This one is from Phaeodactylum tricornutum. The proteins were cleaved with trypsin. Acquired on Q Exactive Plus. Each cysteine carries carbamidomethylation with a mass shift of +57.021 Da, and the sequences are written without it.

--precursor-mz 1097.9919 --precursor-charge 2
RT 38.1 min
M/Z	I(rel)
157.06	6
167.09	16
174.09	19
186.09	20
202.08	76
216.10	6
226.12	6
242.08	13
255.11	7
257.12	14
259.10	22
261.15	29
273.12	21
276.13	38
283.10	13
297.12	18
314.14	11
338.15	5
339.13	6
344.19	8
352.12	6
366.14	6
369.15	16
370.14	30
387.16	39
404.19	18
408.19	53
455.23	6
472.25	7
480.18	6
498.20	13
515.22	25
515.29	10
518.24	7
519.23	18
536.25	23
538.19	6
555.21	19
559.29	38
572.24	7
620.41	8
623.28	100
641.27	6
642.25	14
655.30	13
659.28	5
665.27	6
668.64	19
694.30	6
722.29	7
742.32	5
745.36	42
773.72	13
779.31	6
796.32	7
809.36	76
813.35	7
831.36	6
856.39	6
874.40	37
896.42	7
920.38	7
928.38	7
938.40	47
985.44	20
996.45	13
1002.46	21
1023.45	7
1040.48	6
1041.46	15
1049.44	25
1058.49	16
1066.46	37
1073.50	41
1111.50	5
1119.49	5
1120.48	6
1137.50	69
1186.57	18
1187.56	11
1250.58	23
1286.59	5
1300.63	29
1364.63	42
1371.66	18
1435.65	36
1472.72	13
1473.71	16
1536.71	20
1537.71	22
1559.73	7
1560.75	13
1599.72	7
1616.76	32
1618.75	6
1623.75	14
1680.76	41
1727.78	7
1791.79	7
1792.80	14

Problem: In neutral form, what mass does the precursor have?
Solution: From (m/z − 1.00728) × 2 we get 2193.969 Da.

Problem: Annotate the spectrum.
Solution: 261.15 -> y2 +NK | 408.19 -> y3 +M[+15.9949] | 536.25 -> y4 +Q | 623.28 -> y5 +S | 809.36 -> y6 +W | 938.40 -> y7 +E | 1066.46 -> y8 +Q | 1137.50 -> y9 +A | 1250.58 -> y10 +L | 1364.63 -> y11 +N | 1435.65 -> y12 +A | 1536.71 -> y13 +T | 1623.75 -> y14 +S | 1680.76 -> y15 +G | 202.08 -> b2 +NS | 259.10 -> b3 +G | 387.16 -> b4 +Q | 515.22 -> b5 +Q | 572.24 -> b6 +G | 659.28 -> b7 +S | 831.36 -> b9 +TA | 1058.49 -> b11 +NL | 344.19 -> y3-CH4SO | 472.25 -> y4-CH4SO | 518.24 -> y4-H2O | 519.23 -> y4-NH3 | 559.29 -> y5-CH4SO | 745.36 -> y6-CH4SO | 874.40 -> y7-CH4SO | 1002.46 -> y8-CH4SO | 1049.44 -> y8-NH3 | 1073.50 -> y9-CH4SO | 1119.49 -> y9-H2O | 1300.63 -> y11-CH4SO | 1371.66 -> y12-CH4SO | 1616.76 -> y15-CH4SO | 1791.79 -> y16-NH3 | 242.08 -> b3-NH3 | 369.15 -> b4-H2O | 370.14 -> b4-NH3 | 498.20 -> b5-NH3 | 555.21 -> b6-NH3 | 813.35 -> b9-H2O | 1040.48 -> b11-H2O | 1041.46 -> b11-NH3 | 1111.50 -> b12-H2O | 174.09 -> a2 | 186.09 -> internal GQ | 216.10 -> internal SQ | 255.11 -> internal SGQ-H2O | 257.12 -> internal QQ | 273.12 -> internal SGQ | 314.14 -> internal GQQ | 1537.71 -> y13 isotope | 1792.80 -> y16-NH3 isotope

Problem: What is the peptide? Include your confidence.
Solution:
1. NSGQQGSTANLAQEWSQM[+15.9949]NK (99%)

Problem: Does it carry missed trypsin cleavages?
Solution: It has none.

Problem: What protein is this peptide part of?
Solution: Uncharacterized protein (PHATR_46710, B5Y3J4), residues 247 to 266.

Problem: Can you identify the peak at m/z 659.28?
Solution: That's b7 at m/z 659.28, in other words the first 7 residues (NSGQQGS), charge 1+.